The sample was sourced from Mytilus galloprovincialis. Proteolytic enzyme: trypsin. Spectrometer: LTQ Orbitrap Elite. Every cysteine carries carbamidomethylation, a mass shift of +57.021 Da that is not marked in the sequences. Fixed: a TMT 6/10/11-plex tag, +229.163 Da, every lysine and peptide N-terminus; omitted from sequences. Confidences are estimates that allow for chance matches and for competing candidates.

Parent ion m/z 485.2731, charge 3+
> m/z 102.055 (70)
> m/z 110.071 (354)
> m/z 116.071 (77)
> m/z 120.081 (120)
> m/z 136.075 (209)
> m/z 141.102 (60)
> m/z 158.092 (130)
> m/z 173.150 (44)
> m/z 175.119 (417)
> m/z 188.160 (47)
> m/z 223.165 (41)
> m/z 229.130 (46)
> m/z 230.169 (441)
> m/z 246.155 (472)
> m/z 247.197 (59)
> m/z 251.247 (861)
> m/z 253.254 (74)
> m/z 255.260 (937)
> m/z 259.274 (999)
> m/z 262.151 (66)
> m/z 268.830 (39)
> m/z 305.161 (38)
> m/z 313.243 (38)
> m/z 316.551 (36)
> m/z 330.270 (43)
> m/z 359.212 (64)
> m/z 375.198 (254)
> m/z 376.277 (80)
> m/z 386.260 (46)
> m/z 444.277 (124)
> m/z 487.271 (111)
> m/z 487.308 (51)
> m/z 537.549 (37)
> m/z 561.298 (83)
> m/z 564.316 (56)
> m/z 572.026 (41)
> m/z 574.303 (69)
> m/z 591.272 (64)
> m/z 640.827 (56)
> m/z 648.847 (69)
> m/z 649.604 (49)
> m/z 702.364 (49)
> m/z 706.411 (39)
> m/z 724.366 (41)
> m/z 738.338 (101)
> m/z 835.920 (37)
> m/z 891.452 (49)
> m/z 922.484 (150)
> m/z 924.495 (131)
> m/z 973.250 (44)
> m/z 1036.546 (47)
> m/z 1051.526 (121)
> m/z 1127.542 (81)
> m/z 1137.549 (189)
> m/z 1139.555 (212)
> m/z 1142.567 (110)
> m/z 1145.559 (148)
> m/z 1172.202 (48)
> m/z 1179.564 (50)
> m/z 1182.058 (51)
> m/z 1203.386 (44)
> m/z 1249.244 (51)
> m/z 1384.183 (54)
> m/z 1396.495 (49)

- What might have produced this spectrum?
  EKFTDEAR
Probability: 99%

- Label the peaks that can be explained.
  246.155 (y2), 230.169 (cleaved tag), 175.119 (y1), 375.198 (y3), 158.092 (y1-NH3), 120.081 (immonium F), 738.338 (y6), 102.055 (immonium E), 359.212 (b1), 591.272 (y5), 229.130 (y2-NH3)

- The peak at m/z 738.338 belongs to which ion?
  m/z 738.338: y6, the last 6 residues (FTDEAR), charge 1+.